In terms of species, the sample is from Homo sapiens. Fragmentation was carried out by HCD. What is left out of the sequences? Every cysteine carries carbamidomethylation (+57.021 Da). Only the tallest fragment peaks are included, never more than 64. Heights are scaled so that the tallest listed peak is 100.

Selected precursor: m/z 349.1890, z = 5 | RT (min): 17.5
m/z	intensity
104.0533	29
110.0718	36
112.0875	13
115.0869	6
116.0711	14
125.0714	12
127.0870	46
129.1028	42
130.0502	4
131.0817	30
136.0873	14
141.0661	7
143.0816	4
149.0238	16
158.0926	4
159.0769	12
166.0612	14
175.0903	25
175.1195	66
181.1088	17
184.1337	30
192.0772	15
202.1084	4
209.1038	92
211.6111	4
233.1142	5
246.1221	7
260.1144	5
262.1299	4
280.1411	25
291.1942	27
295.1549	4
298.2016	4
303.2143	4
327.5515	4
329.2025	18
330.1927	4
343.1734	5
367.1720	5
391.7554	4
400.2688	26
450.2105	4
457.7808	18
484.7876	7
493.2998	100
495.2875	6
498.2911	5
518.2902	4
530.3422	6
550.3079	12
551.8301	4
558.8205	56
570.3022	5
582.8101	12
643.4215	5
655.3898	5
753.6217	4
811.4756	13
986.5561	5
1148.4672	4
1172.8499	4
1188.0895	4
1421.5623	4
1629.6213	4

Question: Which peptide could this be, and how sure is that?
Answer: AHASTSAMADRINIKR, probability 0.99

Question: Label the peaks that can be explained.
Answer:
104.0533	imm M
110.0718	imm H
112.0875	imm R-NH3
131.0817	AS-CO internal
141.0661	AS-H2O internal
158.0926	y1-NH3
159.0769	AS internal
175.1195	y1
181.1088	a2
209.1038	b2
262.1299	b3-H2O
280.1411	b3
303.2143	y2
329.2025	y8³⁺
343.1734	ADR internal
367.1720	b4
391.7554	y6-NH3²⁺
400.2688	y6²⁺
450.2105	b5-H2O
457.7808	y7²⁺
484.7876	y8-NH3²⁺
493.2998	y8²⁺
530.3422	y4
550.3079	y9-NH3²⁺
558.8205	y9²⁺
643.4215	y5

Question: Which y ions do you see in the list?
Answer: y1, y2, y4, y5, y6, y7, y8 and y9.

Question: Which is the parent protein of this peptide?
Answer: Cathepsin Z (CTSZ, Q9UBR2), residues 94 to 109.

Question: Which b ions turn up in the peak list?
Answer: b2, b3 and b4.